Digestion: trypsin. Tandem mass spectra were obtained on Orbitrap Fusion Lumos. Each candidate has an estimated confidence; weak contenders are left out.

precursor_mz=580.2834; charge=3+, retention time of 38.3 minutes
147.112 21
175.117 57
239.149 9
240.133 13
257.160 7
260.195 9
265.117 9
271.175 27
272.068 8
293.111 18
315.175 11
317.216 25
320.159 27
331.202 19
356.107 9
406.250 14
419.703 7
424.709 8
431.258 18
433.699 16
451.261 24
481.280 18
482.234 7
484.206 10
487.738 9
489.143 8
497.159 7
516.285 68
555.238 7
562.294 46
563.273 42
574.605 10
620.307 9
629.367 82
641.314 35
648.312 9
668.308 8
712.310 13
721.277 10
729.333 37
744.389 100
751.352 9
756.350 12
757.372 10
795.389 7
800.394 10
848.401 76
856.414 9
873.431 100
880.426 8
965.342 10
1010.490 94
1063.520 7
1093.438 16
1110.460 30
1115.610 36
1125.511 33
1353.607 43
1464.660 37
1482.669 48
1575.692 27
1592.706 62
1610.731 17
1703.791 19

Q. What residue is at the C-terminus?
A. R, that is, arginine.

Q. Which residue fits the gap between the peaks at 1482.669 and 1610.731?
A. Spacing 128.062 -> glutamine (Q), residue mass 128.059.

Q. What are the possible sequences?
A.
* KQEDIDHEDIGQGVR (near certain, 99%)

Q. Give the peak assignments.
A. 744.389 y7+; 873.431 y8+; 1010.490 y9+; 629.367 y6+; 516.285 y5+; 1592.706 y14-H2O+; 175.117 y1+; 1482.669 y13+; 1353.607 y12+; 729.333 b6+; 1464.660 y13-H2O+; 1125.511 y10+; 1110.460 b9+; 331.202 y3+; 1610.731 y14+; 1093.438 b9-NH3+; 433.699 b7++; 240.133 b2-NH3+; 712.310 b6-NH3+; 574.605 prec-NH3+++; 484.206 b4-NH3+; 856.414 y8-NH3+; 239.149 b2-H2O+; 668.308 y12-H2O++; 497.159 DHED internal; 257.160 b2+